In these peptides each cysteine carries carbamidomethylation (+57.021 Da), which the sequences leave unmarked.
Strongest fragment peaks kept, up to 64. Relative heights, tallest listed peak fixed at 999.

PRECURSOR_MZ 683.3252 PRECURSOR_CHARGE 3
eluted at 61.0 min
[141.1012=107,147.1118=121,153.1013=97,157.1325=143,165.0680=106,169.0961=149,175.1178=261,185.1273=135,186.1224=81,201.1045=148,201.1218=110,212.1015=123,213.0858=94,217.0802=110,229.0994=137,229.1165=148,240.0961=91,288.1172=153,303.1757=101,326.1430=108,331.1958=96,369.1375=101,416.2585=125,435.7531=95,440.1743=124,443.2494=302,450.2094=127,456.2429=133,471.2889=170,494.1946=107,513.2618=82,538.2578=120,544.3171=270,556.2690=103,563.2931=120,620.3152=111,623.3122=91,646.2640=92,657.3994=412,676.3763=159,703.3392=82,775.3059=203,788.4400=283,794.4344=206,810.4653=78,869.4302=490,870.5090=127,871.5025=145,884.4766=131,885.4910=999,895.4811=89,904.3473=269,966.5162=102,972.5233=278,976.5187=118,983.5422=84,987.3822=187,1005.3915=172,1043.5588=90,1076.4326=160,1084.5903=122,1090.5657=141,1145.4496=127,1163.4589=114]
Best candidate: KGTDDEEETASPMLQIQR (99%)
Error: +0.5 ppm
From protein: Cytoplasmic dynein 1 heavy chain 1 (DYNC1H1, A0A671V6I0)
Position in protein: 2396-2413
Protein's organism: Sparus aurata
Ion assignments:
  169.10 b2-NH3
  175.12 y1
  186.12 b2
  201.10 int(PM-CO)
  217.08 int(TD)
  229.10 int(PM)
  303.18 y2
  416.26 y3
  443.25 y7^2+
  494.19 b9-H2O^2+
  544.32 y4
  646.26 b6
  657.40 y5
  775.31 b7
  788.44 y6
  885.49 y7
  904.35 b8
  972.52 y8
  987.38 b9-H2O
  1005.39 b9
  1043.56 y9
  1076.43 b10
  1145.45 b11-H2O
  1163.46 b11
Apparently also in the isolation window: QQEAVPSPNNLPASTGPPDK [z=3] - y1 147.11, y4 456.24, y5 513.26, b5 556.27, y9 869.43

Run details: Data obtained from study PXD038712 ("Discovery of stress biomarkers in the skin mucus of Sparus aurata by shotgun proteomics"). Source species: Sparus aurata. The sample: material: skin mucus; treatment: hypoxia. The sample was digested using trypsin. Instrument for these spectra: Q Exactive.